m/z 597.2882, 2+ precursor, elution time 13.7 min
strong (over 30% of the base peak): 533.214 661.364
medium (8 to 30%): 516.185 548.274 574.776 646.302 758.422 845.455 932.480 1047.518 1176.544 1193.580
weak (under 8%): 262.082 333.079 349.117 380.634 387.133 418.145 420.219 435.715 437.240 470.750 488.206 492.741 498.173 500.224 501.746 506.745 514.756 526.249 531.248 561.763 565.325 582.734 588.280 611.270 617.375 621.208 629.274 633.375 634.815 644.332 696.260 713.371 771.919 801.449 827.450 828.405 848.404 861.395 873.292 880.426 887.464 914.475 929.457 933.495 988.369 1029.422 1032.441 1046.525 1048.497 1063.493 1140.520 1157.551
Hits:
- KGSFQLPSSNE - almost certain
Mods: none
Formula: C51H80N14O19
Intensity explained: 65%
Backbone bonds with an ion: 7 of 10
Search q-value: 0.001
Taxon: Caenorhabditis elegans
Specificity: one end was not made by the enzyme
What each peak is: b4 420.219; b10-H2O²⁺ 514.756; y5-NH3 516.185; b5-NH3 531.248; y5 533.214; b5 548.274; precursor-H2O²⁺ 588.280; y6-NH3 629.274; b6-NH3 644.332; y6 646.302; b6 661.364; b7 758.422; b8-H2O 827.450; b8 845.455; b9-H2O 914.475; b9 932.480; b10 1046.525; precursor 1193.580

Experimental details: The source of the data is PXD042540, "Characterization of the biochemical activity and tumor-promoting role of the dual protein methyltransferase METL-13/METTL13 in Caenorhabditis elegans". Sample from Caenorhabditis elegans. The protease used was Glu-C.